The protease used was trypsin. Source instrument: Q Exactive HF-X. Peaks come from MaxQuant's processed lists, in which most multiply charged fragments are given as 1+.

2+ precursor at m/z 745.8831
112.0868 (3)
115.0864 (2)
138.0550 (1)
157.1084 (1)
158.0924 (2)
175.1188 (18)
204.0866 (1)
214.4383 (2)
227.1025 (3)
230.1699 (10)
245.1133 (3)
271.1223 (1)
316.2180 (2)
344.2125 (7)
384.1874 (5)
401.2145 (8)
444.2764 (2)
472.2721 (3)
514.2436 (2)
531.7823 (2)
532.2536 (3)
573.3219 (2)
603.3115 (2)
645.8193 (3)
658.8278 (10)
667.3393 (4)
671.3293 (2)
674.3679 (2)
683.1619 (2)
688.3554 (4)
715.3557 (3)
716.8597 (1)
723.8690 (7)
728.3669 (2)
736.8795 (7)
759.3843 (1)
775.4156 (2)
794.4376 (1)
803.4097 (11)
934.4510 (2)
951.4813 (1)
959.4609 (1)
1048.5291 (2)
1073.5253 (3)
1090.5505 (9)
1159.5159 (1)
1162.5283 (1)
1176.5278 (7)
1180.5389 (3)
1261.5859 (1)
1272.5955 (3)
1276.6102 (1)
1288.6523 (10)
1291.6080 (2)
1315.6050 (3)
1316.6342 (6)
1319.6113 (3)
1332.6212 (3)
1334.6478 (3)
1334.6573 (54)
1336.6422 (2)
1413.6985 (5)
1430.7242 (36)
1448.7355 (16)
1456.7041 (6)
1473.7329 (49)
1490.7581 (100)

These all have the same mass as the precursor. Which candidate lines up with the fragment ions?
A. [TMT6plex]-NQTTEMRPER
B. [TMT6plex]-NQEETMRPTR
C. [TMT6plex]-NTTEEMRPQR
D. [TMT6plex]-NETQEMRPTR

A, that is, [TMT6plex]-NQTTEMRPER.

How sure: very strong, 99%
Peak annotations: imm. R-NH3 (112.0868), y1-H2O (157.1084), y1-NH3 (158.0924), y1 (175.1188), tag ion (230.1699), a1 (316.2180), b1 (344.2125), y3-NH3 (384.1874), y3 (401.2145), a2 (444.2764), b2 (472.2721), int. EMRP (514.2436), b3 (573.3219), b9++ (658.8278), y5-NH3 (671.3293), b4 (674.3679), y5 (688.3554), precursor-H2O++ (736.8795), a5 (775.4156), b5 (803.4097), b6 (934.4510), b7-NH3 (1073.5253), b7 (1090.5505), precursor (1490.7581)